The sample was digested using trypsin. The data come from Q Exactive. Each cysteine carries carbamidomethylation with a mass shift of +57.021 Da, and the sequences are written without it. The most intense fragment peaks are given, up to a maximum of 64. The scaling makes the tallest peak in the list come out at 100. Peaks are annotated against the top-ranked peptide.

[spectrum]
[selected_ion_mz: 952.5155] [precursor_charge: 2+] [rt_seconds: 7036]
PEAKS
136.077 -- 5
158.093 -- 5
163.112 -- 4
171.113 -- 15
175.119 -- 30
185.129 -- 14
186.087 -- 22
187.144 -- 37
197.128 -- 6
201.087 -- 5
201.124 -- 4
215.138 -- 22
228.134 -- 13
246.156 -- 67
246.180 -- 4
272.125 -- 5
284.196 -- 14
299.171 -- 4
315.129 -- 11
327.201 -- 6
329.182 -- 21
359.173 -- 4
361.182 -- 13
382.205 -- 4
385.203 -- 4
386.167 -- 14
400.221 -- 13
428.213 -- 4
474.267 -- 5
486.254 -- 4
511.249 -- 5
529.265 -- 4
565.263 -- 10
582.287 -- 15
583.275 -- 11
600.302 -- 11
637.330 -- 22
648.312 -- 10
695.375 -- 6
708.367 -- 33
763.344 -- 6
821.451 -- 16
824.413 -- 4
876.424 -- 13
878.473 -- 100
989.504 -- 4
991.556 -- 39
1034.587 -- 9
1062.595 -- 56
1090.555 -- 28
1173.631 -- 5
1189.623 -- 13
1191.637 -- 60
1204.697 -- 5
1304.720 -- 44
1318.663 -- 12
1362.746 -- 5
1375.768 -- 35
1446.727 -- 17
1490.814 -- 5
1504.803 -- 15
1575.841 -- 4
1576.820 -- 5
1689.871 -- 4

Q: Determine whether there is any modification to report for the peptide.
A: Negative.

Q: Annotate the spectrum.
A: immonium Y at 136.077; y1-NH3 at 158.093; int LG at 171.113; y1 at 175.119; int AL at 185.129; int NA at 186.087; a2 at 187.144; b2-H2O at 197.128; int AE at 201.087; b2 at 215.138; int LN at 228.134; y2 at 246.156; int AEA at 272.125; int LGL at 284.196; int LNA at 299.171; int NAE at 315.129; b3 at 329.182; y3 at 361.182; b4-H2O at 382.205; int NAEA at 386.167; b4 at 400.221; int LNAE at 428.213; y4 at 474.267; b5-H2O at 511.249; b5 at 529.265; b6-H2O at 582.287; b6-NH3 at 583.275; b6 at 600.302; y5 at 637.330; b7-H2O at 695.375; y6 at 708.367; y7 at 821.451; b8-H2O at 824.413; y8 at 878.473; y9 at 991.556; y10 at 1062.595; y11-H2O at 1173.631; y11 at 1191.637; y12 at 1304.720; y13 at 1375.768; y14 at 1504.803; y15 at 1575.841; y16 at 1689.871

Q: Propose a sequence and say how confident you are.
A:
- TLNAEALEALGLAYLDAR: strong